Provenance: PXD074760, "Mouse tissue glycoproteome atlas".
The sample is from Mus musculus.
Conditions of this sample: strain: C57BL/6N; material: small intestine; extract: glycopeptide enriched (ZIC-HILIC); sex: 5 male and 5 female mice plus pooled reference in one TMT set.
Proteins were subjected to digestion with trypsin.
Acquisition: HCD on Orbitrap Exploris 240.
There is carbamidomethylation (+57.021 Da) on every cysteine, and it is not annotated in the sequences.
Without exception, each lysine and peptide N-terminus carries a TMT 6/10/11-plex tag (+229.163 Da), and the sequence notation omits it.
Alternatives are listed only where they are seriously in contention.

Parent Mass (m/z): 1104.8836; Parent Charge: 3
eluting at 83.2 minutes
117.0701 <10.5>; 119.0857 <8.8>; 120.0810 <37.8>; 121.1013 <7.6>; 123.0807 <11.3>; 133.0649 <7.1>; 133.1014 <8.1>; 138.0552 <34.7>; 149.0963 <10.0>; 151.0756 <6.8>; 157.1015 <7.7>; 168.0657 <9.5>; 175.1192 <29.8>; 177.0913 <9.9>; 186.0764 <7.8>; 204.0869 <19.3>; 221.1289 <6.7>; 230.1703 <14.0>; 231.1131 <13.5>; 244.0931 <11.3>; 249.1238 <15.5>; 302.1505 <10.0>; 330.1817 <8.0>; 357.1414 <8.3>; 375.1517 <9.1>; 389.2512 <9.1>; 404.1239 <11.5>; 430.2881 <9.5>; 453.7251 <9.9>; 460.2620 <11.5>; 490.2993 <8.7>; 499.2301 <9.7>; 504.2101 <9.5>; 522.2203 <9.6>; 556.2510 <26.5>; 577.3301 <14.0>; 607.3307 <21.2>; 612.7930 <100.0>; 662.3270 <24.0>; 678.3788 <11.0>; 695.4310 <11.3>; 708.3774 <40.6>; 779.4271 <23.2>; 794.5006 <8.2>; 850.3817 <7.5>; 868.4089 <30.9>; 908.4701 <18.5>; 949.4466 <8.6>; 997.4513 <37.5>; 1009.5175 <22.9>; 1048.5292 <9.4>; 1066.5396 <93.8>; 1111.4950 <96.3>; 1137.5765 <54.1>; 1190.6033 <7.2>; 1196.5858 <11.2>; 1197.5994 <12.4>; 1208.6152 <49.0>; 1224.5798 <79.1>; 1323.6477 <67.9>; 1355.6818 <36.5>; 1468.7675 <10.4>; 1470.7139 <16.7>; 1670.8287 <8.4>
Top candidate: TEFTCENLVFTASDLFAAGTETTSTTLR (prob. 0.99)
Modified residues: only the fixed ones
Monoisotopic mass: 3311.6070 Da
Bonds covered: 23 of 27
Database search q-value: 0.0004
Fragment annotation:
ion	m/z
imm(F)	120.0810
y1	175.1192
internal-FT-CO	221.1289
whole tag	230.1703
internal-FT-H2O	231.1131
internal-EN	244.0931
internal-FT	249.1238
internal-TASD	375.1517
y3	389.2512
internal-CEN	404.1239
b2	460.2620
y4	490.2993
y5	577.3301
b3	607.3307
y6	678.3788
b4	708.3774
y7	779.4271
b5	868.4089
y8	908.4701
b6	997.4513
y9	1009.5175
y10-H2O	1048.5292
y10	1066.5396
b7	1111.4950
y11	1137.5765
y12-H2O	1190.6033
a8	1196.5858
a8 isotope	1197.5994
y12	1208.6152
b8	1224.5798
b9	1323.6477
y13	1355.6818
y14	1468.7675
b10	1470.7139
y16	1670.8287